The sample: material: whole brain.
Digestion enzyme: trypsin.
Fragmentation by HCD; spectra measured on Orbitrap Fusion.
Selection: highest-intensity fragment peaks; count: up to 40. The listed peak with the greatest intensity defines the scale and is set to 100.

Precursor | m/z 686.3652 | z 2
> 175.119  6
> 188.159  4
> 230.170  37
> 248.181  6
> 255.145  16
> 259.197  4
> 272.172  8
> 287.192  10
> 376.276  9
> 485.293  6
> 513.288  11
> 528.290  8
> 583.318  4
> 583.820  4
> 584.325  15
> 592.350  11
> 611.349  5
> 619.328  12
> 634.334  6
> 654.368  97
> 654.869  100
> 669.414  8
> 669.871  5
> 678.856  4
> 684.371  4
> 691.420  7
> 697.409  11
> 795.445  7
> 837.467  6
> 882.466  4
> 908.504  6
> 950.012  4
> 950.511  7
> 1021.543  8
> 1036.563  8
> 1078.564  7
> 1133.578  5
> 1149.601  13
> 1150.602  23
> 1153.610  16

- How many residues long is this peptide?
  A total of 11 residues.

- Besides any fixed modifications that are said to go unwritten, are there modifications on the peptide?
  Yes. Modification(s): a TMT 6/10/11-plex tag on the N-terminus and oxidation on M6.

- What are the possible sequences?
  (+229.16)-GPEALM(+15.99)GAQPR
Confidence in the match: very high

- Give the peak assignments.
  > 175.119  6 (y1)
> 188.159  4 (n/a)
> 230.170  37 (intact tag)
> 248.181  6 (n/a)
> 255.145  16 (y2-NH3)
> 259.197  4 (a1)
> 272.172  8 (y2)
> 287.192  10 (b1)
> 376.276  9 (n/a)
> 485.293  6 (a3)
> 513.288  11 (b3)
> 528.290  8 (y5)
> 583.318  4 (n/a)
> 583.820  4 (n/a)
> 584.325  15 (b4)
> 592.350  11 (n/a)
> 611.349  5 (n/a)
> 619.328  12 (n/a)
> 634.334  6 (n/a)
> 654.368  97 (precursor-CH4SO²⁺)
> 654.869  100 (precursor-CH4SO²⁺+i)
> 669.414  8 (a5)
> 669.871  5 (n/a)
> 678.856  4 (n/a)
> 684.371  4 (n/a)
> 691.420  7 (n/a)
> 697.409  11 (b5)
> 795.445  7 (y8-CH4SO)
> 837.467  6 (b7-CH4SO)
> 882.466  4 (n/a)
> 908.504  6 (b8-CH4SO)
> 950.012  4 (n/a)
> 950.511  7 (n/a)
> 1021.543  8 (y10-CH4SO)
> 1036.563  8 (b9-CH4SO)
> 1078.564  7 (n/a)
> 1133.578  5 (n/a)
> 1149.601  13 (n/a)
> 1150.602  23 (n/a)
> 1153.610  16 (n/a)